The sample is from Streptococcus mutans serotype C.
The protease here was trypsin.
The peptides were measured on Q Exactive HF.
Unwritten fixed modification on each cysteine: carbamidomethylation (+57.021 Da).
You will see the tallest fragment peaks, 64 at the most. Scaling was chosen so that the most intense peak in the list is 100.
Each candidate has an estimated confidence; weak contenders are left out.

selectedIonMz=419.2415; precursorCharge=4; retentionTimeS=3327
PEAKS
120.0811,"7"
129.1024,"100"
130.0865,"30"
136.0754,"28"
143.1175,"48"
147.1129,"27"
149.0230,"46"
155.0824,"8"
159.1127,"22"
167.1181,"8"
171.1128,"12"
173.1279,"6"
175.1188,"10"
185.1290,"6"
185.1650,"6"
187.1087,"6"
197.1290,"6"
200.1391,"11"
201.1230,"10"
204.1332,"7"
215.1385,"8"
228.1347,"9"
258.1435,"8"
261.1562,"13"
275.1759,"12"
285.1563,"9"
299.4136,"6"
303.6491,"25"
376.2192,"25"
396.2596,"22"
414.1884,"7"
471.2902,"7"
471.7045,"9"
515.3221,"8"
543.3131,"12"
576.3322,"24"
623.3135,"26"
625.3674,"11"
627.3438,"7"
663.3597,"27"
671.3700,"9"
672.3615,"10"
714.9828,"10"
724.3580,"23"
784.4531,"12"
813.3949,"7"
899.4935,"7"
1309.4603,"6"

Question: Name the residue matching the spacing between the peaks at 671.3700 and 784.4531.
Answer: The distance between the peaks is 113.0831, which fits the residue mass of leucine or isoleucine (L/I), 113.0841.

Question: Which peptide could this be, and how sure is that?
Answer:
- KIATEAGINLSSLTQK	99%

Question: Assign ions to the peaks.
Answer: 147.1129 -> y1 | 275.1759 -> y2 | 376.2192 -> y3 | 576.3322 -> y5 | 663.3597 -> y6 | 543.3131 -> b5 | 671.3700 -> b7 | 784.4531 -> b8 | 129.1024 -> y1-H2O | 130.0865 -> y1-NH3 | 258.1435 -> y2-NH3 | 471.2902 -> y4-H2O | 672.3615 -> y13-H2O++ | 396.2596 -> b4-H2O | 285.1563 -> internal-GIN

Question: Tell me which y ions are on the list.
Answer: y1, y2, y3, y5 and y6.

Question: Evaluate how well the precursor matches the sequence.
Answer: The error is +0.6 ppm, given a calculated m/z of 419.2413.

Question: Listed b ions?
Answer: b5, b7 and b8.